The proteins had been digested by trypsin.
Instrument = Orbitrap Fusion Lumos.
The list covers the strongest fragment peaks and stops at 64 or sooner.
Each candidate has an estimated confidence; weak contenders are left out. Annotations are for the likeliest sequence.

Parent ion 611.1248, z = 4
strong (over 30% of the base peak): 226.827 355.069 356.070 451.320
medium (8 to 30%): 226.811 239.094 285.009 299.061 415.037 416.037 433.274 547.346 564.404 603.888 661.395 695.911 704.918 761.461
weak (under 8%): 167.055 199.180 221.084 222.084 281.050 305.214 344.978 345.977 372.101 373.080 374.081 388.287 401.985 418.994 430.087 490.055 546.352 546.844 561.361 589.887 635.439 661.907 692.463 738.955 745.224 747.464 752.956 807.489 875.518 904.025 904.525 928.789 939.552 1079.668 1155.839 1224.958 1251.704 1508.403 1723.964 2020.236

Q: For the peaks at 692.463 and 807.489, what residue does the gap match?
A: Peak-to-peak difference 115.026; matches aspartate (D), residue mass 115.027.

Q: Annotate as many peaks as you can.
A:
y(1): 451.320
y(2): 564.404
y(3): 635.439
y(4): 692.463
y(5): 807.489
b(1): 433.274
b(2): 546.352
b(4)²⁺: 547.346
b(5)²⁺: 603.888
b(7)²⁺: 704.918
b(8)²⁺: 761.461
b(10)²⁺: 875.518
b(11)²⁺: 904.025
b(12)²⁺: 939.552
b(7)-H2O²⁺: 695.911
b(8)-NH3²⁺: 752.956
whole tag: 305.214
b(11)²⁺ iso1: 904.525

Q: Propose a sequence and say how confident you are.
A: [TMTpro]-QLDK[TMTpro]LN[Deamidated]SLLDGALK[TMTpro] (prob. 95%)

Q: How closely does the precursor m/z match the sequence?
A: Calculated m/z 611.1253 implies an error of -0.9 ppm.

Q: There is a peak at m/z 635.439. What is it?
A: The peak at m/z 635.439 is y(3): the last 3 residues (ALK), charge 1+.